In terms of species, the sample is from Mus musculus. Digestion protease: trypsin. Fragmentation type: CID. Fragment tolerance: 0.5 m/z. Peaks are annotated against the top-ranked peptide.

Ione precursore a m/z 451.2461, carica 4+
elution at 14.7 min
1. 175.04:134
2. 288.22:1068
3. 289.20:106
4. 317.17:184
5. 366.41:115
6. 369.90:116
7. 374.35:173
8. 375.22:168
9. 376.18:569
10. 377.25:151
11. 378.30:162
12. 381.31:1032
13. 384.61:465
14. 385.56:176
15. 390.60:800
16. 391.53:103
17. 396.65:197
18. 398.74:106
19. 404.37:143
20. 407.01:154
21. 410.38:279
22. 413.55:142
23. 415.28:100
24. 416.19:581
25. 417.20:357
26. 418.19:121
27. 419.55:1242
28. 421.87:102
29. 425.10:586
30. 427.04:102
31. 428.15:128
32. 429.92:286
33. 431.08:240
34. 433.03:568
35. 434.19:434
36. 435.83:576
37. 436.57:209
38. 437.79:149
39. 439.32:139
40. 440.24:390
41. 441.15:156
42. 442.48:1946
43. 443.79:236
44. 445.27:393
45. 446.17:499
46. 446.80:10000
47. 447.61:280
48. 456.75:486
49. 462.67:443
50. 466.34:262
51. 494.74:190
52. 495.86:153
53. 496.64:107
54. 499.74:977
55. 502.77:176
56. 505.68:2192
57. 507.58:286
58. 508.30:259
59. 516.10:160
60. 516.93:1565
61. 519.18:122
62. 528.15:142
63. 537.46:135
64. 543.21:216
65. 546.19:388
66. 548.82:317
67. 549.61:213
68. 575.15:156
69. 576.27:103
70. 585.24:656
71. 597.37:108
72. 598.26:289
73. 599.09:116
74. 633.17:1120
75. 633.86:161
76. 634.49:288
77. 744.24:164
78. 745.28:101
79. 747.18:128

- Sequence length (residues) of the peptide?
  It contains 11 residues.

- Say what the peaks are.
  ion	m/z
parent-H2O++++	446.80
b9+++	505.68
b5++	516.93
b7+++	419.55
y5	633.17
y2	288.22
b9-H2O+++	499.74
b6++	585.24
y4	546.19

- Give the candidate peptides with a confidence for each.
  (tmt)-K(tmt)C(cam)PSTHSEELR, secure

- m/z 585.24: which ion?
  The peak at m/z 585.24 is assigned to b6++, which represents the first 6 residues (KCPSTH), charge 2+.

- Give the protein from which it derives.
  Glutamate--cysteine ligase regulatory subunit (Gclm, O09172), residues 34 to 44.